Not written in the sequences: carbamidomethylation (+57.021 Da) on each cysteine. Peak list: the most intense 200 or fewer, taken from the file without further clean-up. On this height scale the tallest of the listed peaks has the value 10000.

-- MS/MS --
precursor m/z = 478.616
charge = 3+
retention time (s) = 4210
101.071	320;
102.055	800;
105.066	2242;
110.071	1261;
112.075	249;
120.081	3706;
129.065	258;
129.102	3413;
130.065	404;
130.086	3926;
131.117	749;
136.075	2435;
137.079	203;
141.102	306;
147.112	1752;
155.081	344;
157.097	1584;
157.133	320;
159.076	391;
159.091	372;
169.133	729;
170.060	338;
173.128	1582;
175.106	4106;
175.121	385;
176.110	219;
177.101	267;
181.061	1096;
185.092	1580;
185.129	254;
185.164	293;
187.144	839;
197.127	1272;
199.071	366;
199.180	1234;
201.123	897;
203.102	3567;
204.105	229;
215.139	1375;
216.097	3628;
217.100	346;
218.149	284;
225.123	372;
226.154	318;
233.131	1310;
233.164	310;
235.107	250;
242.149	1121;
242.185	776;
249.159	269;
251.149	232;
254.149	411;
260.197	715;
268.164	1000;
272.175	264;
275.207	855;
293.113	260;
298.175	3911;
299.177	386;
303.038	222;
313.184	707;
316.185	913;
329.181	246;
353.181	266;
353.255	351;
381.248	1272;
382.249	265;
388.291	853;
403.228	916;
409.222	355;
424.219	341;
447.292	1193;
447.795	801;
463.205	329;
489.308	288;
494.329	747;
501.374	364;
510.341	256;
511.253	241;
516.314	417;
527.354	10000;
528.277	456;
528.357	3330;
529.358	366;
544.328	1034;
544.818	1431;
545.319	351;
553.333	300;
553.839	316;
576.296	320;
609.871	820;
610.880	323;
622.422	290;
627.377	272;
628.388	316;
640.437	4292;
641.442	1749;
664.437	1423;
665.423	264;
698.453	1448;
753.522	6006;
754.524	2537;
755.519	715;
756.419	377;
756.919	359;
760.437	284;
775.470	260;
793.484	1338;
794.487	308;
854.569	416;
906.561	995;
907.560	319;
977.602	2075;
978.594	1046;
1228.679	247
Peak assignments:
147.11,y1 +K
275.21,y2 +K
388.29,y3 +L
501.37,y4 +L
664.44,y5 +Y
793.48,y6 +E
906.56,y7 +L
977.60,y8 +A
489.31,y8++
553.33,y9++ +Q
609.87,y10++ +I
216.10,b2 +SQ
329.18,b3 +I
528.28,b5 +QA
129.10,y1-H2O
130.09,y1-NH3
775.47,y6-H2O
544.33,y9-H2O++
544.82,y9-NH3++
199.07,b2-NH3
511.25,b5-NH3
313.18,IQA internal
101.07,imm Q
102.06,imm E
136.08,imm Y
137.08,imm Y iso1
217.10,b2 iso1
545.32,y9-NH3++ iso1
553.84,y9++ iso1
794.49,y6 iso1
907.56,y7 iso1
Candidates:
1. SQIQALEYLLKK - 99%
Chemical formula: C66H112N16O19
Theoretical neutral mass: 1432.8290 Da
Cleavages seen: 10 of 11
Source protein: Outer dynein arm-docking complex subunit 4 (A0A7M7QXK2)
Measured neutral mass: 1432.826 Da

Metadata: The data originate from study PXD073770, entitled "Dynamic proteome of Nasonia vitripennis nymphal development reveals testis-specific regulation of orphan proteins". The sample originates from Nasonia vitripennis. Peptides were produced with trypsin as the protease. The mass spectrometer was Q Exactive HF.